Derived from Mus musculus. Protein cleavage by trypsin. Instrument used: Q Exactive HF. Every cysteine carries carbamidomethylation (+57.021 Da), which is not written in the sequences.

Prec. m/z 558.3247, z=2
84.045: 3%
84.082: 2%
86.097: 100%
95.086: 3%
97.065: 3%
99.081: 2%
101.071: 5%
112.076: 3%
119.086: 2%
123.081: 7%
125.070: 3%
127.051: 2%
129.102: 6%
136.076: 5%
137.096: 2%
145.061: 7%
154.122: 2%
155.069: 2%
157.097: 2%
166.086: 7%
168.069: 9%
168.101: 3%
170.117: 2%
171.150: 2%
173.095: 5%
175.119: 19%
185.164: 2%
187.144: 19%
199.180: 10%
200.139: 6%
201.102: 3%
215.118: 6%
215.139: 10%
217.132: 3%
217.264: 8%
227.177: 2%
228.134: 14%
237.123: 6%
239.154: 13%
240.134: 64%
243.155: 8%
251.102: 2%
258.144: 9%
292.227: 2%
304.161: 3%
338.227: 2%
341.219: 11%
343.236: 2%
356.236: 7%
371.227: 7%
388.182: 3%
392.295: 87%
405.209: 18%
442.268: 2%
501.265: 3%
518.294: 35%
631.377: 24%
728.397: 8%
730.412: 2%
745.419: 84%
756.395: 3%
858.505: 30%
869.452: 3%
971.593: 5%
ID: (carb)-TLINILTER 90%
Mods: carbamylation on the N-terminus | Monoisotopic mass: 1114.6346 Da | Mass error: +0.2 ppm | Matched intensity: 68% | Cleavages seen: 8 of 8 | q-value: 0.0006 | Protein: Annexin A3 (Anxa3, O35639) | Order not shown by the fragments: none
Fragment ions:
175.119	y1 +R
304.161	y2 +E
405.209	y3 +T
518.294	y4 +L
631.377	y5 +I
745.419	y6 +N
858.505	y7 +I
971.593	y8 +L
145.061	b1 +(carb)-T
258.144	b2 +L
371.227	b3 +I
388.182	y3-NH3
501.265	y4-NH3
728.397	y6-NH3
240.134	b2-H2O
343.236	a3
187.144	internal-LT-CO
199.180	internal-LI-CO
200.139	internal-IN-CO
215.139	internal-LT
227.177	internal-LI
228.134	internal-IN
341.219	internal-LIN
442.268	internal-NILT
84.045	E-H2O immonium
86.097	L/I immonium